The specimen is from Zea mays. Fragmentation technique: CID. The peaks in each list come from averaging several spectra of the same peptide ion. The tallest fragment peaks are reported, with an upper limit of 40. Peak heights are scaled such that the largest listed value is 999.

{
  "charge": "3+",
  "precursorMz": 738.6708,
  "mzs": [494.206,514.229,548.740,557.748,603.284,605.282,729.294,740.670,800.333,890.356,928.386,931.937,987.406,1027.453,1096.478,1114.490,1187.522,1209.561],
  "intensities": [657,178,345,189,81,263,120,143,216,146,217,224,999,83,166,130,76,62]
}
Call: LEENDGAAQVSLPGDDEAPMR
Confidence: strong, 90%
Mods: none
Molecular formula: C90H144N26O37S
Calculated monoisotopic mass: 2212.9906 Da
Bonds covered: 8 of 20
Order not fixed by the main ion series: L1-A7, G14-D16, E17-R21
Ion assignments: 494.206 y9(2+), 603.284 y5, 729.294 b7, 800.333 b8, 890.356 y8, 928.386 b9, 987.406 y9, 1027.453 b10, 1096.478 b11-18, 1114.490 b11, 1187.522 y11, 1209.561 b12-18